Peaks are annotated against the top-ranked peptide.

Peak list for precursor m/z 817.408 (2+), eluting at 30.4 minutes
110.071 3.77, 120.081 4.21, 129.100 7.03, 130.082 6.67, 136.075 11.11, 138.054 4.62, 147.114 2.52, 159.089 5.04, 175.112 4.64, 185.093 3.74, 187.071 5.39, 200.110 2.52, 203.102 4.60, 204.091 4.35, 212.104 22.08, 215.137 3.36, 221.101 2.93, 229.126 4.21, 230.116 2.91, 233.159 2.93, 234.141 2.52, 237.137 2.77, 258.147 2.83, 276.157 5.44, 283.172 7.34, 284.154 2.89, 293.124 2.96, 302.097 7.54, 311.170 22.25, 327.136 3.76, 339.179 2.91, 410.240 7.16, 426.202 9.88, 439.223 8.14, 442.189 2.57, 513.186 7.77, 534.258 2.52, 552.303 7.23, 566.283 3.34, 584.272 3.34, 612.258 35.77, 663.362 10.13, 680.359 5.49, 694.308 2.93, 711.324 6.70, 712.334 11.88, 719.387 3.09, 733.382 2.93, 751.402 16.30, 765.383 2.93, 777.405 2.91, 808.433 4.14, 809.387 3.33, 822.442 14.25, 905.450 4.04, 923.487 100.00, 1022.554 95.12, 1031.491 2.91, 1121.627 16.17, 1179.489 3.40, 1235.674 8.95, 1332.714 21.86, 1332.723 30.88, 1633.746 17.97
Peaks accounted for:
m/z 147.114: y1
m/z 276.157: y2
m/z 439.223: y3
m/z 552.303: y4
m/z 680.359: y5
m/z 751.402: y6
m/z 822.442: y7
m/z 923.487: y8
m/z 1022.554: y9
m/z 1121.627: y10
m/z 1235.674: y11
m/z 1332.714: y12
m/z 187.071: b2
m/z 302.097: b3
m/z 513.186: b5
m/z 612.258: b6
m/z 711.324: b7
m/z 129.100: y1-H2O
m/z 130.082: y1-NH3
m/z 258.147: y2-H2O
m/z 733.382: y6-H2O
m/z 905.450: y8-H2O
m/z 694.308: b7-NH3
m/z 584.272: a6
m/z 212.104: int PN
m/z 311.170: int PNV
m/z 327.136: int DPN
m/z 410.240: int PNVV
m/z 426.202: int DPNV
m/z 534.258: int QLYE
m/z 136.075: imm. Y
Sequence: DADPNVVTAAQLYEK
ID confidence: 99%
Modified residues: none; Explained intensity: 73%; Cleavages seen: 13 of 14; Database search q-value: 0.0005; Protein match: Rab GDP dissociation inhibitor (A0A1Z5KUR3)

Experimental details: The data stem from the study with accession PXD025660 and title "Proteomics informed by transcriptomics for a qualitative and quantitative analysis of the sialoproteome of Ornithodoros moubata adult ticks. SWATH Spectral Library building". Origin (species): Ornithodoros moubata. Sample details: material: saliva; time: adult, newly moulted, 4 months old; treatment: pilocarpine-stimulated salivation. Enzymatic digestion was performed using trypsin. Instrument used: TripleTOF 6600.